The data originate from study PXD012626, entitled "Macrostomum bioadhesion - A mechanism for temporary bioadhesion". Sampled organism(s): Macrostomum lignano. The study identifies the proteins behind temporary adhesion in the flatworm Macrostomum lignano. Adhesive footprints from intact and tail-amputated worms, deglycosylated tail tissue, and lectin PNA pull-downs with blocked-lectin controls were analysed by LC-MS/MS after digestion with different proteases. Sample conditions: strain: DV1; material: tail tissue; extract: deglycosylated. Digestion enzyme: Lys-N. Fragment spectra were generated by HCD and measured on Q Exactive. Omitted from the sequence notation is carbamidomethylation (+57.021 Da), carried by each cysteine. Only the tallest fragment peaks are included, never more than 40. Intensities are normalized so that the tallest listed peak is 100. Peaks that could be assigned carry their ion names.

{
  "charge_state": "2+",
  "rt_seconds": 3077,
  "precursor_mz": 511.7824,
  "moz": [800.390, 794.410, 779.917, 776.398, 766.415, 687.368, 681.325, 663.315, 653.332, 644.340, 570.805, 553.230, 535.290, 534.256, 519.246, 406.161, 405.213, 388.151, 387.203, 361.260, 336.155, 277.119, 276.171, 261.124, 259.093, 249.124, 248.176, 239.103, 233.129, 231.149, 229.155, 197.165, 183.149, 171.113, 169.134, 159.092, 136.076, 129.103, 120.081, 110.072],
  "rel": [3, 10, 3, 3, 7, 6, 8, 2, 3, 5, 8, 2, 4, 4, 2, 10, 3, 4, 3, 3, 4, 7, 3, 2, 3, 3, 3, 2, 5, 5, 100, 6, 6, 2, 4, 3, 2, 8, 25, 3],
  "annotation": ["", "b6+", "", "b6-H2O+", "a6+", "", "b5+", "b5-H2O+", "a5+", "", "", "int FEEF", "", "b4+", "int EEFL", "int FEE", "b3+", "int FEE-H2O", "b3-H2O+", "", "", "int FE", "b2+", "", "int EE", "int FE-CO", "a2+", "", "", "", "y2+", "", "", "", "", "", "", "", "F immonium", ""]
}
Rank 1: KFEEFLPI (confidence 99%)
Theoretical neutral mass: 1021.5484 Da | Precursor mass error: +1.8 ppm | Intensity explained: 71% | Cleavages seen: 5 of 7 | Observed mass: 1021.550 Da | Specificity: one end was not made by the enzyme